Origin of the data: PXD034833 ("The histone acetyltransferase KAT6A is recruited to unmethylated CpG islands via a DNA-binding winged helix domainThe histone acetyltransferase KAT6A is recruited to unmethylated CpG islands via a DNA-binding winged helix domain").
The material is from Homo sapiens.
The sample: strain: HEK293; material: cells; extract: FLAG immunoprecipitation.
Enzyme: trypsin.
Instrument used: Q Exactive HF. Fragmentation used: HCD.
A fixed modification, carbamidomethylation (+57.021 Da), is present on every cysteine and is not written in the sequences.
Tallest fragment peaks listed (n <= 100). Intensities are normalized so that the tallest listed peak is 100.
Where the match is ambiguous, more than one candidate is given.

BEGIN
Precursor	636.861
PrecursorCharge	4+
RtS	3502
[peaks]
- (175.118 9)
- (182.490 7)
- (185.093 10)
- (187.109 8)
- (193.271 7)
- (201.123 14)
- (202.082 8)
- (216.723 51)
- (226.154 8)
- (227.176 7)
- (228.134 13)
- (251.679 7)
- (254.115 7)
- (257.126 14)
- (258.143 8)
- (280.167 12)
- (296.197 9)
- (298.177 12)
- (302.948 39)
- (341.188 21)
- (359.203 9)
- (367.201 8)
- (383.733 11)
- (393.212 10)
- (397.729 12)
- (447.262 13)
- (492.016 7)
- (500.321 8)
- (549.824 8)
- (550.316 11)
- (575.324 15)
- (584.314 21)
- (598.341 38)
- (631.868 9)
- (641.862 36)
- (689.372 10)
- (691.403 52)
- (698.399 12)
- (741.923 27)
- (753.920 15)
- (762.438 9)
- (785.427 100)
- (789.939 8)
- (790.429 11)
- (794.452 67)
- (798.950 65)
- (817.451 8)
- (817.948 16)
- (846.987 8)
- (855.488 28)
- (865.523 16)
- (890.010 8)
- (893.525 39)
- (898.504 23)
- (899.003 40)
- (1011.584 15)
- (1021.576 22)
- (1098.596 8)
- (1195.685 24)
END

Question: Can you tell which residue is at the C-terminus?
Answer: Arginine, written R.

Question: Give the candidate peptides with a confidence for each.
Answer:
1. TASRPAPLVQQLSPSLLPNSKSPR (firm, 99%)

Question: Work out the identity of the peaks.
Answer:
y1 +R 175.118
y3 +SP 359.203
y7 785.427
y7^2 393.212
y8 +L 898.504
y9 +L 1011.584
y10^2 +S 549.824
y11 +P 1195.685
y11^2 598.341
y12^2 +S 641.862
y13^2 +L 698.399
y14^2 +Q 762.438
b6 584.314
b7^2 +P 341.188
b8 +L 794.452
b8^2 397.729
b9 +V 893.525
b9^2 447.262
b10 +Q 1021.576
b11^2 +Q 575.324
b12^2 +L 631.868
y14-NH3^2 753.920
y15-H2O^2 817.451
y15-NH3^2 817.948
a9 865.523
internal-SP 185.093
internal-LS 201.123
internal-NS 202.082
internal-LL 227.176
internal-VQ 228.134
internal-QQ 257.126
internal-LSP-H2O 280.167
internal-LSP 298.177

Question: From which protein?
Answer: ATPase MORC2 (MORC2, Q9Y6X9), residues 684 to 707.